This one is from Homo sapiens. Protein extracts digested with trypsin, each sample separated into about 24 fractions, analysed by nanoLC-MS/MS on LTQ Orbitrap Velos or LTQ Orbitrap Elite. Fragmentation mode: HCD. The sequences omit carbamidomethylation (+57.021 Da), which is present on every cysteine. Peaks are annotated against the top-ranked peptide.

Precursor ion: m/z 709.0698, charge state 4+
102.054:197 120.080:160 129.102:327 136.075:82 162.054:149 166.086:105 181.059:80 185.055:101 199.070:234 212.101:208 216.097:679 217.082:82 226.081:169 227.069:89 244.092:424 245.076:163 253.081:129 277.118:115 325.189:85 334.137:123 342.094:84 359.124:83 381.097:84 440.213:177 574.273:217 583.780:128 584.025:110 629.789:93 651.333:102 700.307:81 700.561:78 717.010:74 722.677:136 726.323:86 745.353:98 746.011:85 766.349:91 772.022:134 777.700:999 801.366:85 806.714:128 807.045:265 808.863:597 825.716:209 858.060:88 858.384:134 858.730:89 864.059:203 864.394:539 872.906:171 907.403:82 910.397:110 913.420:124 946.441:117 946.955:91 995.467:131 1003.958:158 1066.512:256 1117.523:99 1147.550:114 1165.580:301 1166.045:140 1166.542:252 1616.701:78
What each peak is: 166.09 y1 | 651.33 y5 | 766.35 y6 | 913.42 y7 | 1147.55 y9 | 574.27 y9^2+ | 1616.70 y13 | 808.86 y13^2+ | 872.91 y14^2+ | 946.44 y15^2+ | 1003.96 y16^2+ | 1117.52 y18^2+ | 745.35 y18^3+ | 1166.05 y19^2+ | 777.70 y19^3+ | 806.71 y20^3+ | 825.72 y21^3+ | 864.06 y22^3+ | 244.09 b2 | 359.12 b3 | 277.12 y2-H2O | 629.79 y10-NH3^2+ | 864.39 y14-NH3^2+ | 226.08 b2-H2O | 227.07 b2-NH3 | 342.09 b3-NH3 | 216.10 a2 | 212.10 int. PN | 217.08 int. ED-CO | 245.08 int. ED | 325.19 int. PNL | 440.21 int. PNLD | 102.05 immonium E | 120.08 immonium F | 807.05 y20^3+ isotope | 1166.54 y19^2+ isotope
Matches:
- NEDGSPNLDFKPEDQPHFDIKDEF: very high
Modifications: none
Chemical formula: C125H177N31O45
Mass error: -0.5 ppm
Bonds covered: 14 of 23
Species: Homo sapiens
Observed mass: 2832.250 Da
Residues the ladder does not order: N1-E2, N7-L8, P12-Q15, P16-H17, I20-E23